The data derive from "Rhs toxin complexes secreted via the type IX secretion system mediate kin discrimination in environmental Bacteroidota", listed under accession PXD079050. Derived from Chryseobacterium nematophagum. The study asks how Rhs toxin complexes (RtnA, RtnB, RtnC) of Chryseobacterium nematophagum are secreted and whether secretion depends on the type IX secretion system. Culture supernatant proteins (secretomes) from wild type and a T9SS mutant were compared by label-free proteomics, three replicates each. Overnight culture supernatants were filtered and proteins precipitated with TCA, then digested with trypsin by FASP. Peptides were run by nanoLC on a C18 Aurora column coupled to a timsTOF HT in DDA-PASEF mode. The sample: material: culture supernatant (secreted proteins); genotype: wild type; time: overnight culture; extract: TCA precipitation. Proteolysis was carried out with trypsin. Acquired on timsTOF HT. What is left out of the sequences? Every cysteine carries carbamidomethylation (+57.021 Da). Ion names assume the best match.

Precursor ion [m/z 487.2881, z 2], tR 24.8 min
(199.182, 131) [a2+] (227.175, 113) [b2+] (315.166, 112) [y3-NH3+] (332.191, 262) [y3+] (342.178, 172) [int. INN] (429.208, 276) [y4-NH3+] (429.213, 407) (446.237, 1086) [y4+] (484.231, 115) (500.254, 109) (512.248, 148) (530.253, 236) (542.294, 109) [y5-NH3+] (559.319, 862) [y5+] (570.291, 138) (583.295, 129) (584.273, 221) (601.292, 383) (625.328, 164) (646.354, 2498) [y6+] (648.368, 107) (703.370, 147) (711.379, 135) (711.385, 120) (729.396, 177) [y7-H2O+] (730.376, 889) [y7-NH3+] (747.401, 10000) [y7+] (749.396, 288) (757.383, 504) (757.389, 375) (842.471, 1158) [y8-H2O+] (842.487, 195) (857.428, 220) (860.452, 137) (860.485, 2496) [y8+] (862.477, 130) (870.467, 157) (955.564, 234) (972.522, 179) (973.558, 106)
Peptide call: ILTSINNAK (99%)
Calculated monoisotopic mass: 972.5604 Da
Precursor mass error: +1.3 ppm
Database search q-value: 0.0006
Precursor neutral mass: 972.562 Da
Stretches of unproven order: N7-K9